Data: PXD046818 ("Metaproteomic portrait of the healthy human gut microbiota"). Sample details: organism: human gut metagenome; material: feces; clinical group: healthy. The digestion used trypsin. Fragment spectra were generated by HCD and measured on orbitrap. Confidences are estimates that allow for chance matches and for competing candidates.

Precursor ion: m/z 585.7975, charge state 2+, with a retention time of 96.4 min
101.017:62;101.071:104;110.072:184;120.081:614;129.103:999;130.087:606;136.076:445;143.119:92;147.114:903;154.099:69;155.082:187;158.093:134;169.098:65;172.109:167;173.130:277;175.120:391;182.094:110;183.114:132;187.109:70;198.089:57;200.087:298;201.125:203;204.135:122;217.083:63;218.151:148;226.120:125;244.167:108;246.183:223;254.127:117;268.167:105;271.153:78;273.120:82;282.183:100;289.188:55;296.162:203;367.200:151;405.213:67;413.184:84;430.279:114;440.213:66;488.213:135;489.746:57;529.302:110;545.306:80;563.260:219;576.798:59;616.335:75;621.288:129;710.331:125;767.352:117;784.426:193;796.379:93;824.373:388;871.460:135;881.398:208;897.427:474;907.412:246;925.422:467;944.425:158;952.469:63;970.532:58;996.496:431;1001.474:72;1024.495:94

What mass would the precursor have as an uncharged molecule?
Neutral mass = 2 × (m/z − 1.00728) = 1169.580 Da.

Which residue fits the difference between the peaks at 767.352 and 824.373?
Between the peaks lies a gap of 57.021, matching glycine (G), for which the residue mass is 57.021.

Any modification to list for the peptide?
No.

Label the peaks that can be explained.
y1-18 129.103, y1 147.114, imm. F 120.081, y1-17 130.087, imm. Y 136.076, a9 996.496, b7 824.373, b4 563.260, y6-17^2 296.162, b5 710.331, b6 767.352, b2-17 254.127, b9 1024.495, a7 796.379, b2 271.153, parent-18^2 576.798

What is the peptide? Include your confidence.
NRYEFGGSIK
Estimated confidence: confident, 98%

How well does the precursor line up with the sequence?
The error is -2.1 ppm, given a calculated m/z of 585.7987.

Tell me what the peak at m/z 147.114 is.
At m/z 147.114: y1, corresponding to the last residue (K), charge 1+.

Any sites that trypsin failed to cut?
1: after R2.

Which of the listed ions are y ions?
y1.